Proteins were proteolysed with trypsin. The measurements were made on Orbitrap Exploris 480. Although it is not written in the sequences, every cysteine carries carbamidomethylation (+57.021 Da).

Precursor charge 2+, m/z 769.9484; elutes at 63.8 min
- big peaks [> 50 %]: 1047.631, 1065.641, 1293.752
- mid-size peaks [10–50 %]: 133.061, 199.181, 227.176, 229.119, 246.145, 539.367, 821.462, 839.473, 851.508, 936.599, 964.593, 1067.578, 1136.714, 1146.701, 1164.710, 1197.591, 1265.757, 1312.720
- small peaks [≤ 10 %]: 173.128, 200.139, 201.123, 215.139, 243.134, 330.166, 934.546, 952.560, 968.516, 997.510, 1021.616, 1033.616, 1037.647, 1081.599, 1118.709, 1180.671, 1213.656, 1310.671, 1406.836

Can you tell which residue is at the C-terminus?
N = asparagine.

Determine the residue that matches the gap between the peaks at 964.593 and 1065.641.
Observed 101.048, residue mass 101.048, matched to threonine (T).

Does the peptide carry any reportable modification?
Modifications to report: none.

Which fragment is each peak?
133.06 (y1) | 246.15 (y2) | 1213.66 (y12) | 1312.72 (y13) | 227.18 (b2) | 539.37 (b5) | 851.51 (b9) | 964.59 (b10) | 1065.64 (b11) | 1164.71 (b12) | 1293.75 (b13) | 1406.84 (b14) | 229.12 (y2-NH3) | 1047.63 (b11-H2O) | 1146.70 (b12-H2O) | 199.18 (a2) | 936.60 (a10) | 1037.65 (a11) | 1136.71 (a12) | 1265.76 (a13) | 173.13 (internal-TV-CO) | 201.12 (internal-TV) | 215.14 (internal-LT) | 243.13 (internal-EL) | 330.17 (internal-TVE)

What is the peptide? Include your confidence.
LLVGRPGSALTVELN
Match probability: 99%

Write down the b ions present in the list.
b2, b5, b9, b10, b11, b12, b13 and b14.